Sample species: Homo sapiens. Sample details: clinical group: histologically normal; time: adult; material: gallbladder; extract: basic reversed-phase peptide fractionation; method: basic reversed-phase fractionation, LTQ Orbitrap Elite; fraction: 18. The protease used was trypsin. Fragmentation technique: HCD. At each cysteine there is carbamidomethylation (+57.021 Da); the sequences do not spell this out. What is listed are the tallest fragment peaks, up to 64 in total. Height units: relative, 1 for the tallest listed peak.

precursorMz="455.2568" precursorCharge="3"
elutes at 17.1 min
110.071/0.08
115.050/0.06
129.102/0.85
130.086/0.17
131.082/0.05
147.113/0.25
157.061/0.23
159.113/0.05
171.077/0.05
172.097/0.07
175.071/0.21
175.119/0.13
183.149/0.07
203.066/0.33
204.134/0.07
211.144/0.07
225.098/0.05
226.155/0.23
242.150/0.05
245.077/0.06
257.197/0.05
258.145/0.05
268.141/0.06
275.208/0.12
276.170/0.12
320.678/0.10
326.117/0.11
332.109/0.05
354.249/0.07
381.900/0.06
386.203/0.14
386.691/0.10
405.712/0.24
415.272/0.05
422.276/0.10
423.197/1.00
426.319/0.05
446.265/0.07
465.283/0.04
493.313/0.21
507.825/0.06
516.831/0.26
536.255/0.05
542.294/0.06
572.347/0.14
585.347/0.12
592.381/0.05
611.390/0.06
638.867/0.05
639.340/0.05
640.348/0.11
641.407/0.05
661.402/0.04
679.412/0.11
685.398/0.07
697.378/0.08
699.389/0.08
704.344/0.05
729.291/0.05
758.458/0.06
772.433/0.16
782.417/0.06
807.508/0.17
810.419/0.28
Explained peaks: 147.113: y1, 275.208: y2, 422.276: y3, 493.313: y4, 592.381: y5, 679.412: y6, 807.508: y7, 516.831: y9^2+, 638.867: y11^2+, 203.066: b2, 332.109: b3, 386.691: b7^2+, 129.102: y1-H2O, 130.086: y1-NH3, 257.197: y2-H2O, 661.402: y6-H2O, 507.825: y9-H2O^2+, 572.347: y10-H2O^2+, 175.071: a2, 258.145: int(SVA), 354.249: int(PKK), 611.390: int(PKKSVA)
Best candidate: SDEPKKSVAFKK
Reliability: 0.99
Modified residues: none
Monoisotopic mass: 1362.7507 Da
Precursor mass error: -1.6 ppm
Intensity explained: 43%
Bond coverage: 10 of 11
Taxon: Homo sapiens
Order taken from the database: P4-K5